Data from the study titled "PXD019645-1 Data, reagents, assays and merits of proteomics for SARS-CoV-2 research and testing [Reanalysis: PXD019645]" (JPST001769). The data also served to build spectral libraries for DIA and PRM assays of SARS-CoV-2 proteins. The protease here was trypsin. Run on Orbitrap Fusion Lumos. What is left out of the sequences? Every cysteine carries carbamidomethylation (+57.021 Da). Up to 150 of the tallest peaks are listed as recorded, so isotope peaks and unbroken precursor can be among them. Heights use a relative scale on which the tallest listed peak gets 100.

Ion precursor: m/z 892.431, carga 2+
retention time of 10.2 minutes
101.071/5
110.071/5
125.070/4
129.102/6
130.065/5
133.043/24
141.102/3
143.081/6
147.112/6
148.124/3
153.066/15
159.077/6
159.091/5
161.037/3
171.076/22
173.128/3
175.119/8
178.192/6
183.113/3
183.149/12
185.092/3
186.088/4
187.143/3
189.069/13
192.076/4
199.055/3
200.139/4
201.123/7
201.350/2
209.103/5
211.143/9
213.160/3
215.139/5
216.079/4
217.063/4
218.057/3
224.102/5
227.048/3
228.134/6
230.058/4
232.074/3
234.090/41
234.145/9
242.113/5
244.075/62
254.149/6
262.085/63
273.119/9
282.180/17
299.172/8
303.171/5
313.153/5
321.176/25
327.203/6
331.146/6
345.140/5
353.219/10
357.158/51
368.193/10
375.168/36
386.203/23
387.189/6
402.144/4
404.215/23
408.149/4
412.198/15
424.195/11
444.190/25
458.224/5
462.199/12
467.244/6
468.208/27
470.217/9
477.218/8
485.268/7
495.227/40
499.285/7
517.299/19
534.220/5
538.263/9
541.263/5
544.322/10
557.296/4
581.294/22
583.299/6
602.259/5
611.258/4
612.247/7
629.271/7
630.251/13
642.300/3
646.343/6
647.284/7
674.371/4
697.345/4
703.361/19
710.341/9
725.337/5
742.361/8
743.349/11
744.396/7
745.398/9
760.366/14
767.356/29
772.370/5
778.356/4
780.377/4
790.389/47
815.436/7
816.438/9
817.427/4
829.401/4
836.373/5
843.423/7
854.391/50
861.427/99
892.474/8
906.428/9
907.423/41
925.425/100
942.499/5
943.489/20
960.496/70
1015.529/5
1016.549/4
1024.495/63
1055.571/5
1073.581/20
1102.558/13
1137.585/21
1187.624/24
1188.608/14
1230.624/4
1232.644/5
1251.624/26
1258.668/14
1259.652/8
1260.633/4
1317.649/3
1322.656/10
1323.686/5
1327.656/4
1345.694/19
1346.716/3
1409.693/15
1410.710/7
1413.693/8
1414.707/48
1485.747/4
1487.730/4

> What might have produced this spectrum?
CTLSANLVASGELM[Oxidation]SSK
How sure: confident, 99%

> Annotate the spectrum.
y9 925.43, y9-CH4SO 861.43, y10-CH4SO 960.50, y10 1024.50, b2 262.09, b2-H2O 244.08, b3-H2O 357.16, y8 854.39, y8-CH4SO 790.39, y9-H2O 907.42, a2 234.09, b3 375.17, y7 767.36, y4 468.21, y12 1251.62, y3 321.18, b4-H2O 444.19, a1 133.04, y12-CH4SO 1187.62, int(LSAN) 386.20, y4-CH4SO 404.22, y5 581.29, y11 1137.59, y11-CH4SO 1073.58, y14-CH4SO 1345.69, y7-CH4SO 703.36, y5-CH4SO 517.30, y14 1409.69, b7 760.37, y13-CH4SO 1258.67, b6-NH3 630.25, b4 462.20, y13 1322.66, y2 234.15, y6 710.34, int(SAN) 273.12, int(ANL) 299.17, b7-H2O 742.36, int(LS) 201.12, b6 647.28, b6-H2O 629.27, y1-H2O 129.10, int(SA) 159.08, int(NL) 228.13, int(NLV) 327.20, int(SGEL) 387.19, y6-CH4SO 646.34, y1 147.11, int(TL) 215.14, int(ASGE) 345.14, y8-H2O 836.37, int(NL-CO) 200.14, int(AN) 186.09, int(LS-CO) 173.13, int(LS-H2O) 183.11, int(LV) 213.16, int(TL-CO) 187.14

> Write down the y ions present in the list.
y1, y2, y3, y4, y5, y6, y7, y8, y9, y10, y11, y12, y13 and y14.

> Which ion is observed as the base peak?
The ion y9 gives the peak at m/z 925.425; it corresponds to the last 9 residues (ASGELMSSK), charge 1+.

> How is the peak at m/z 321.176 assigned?
It is y3 at m/z 321.176: the last 3 residues (SSK), charge 1+.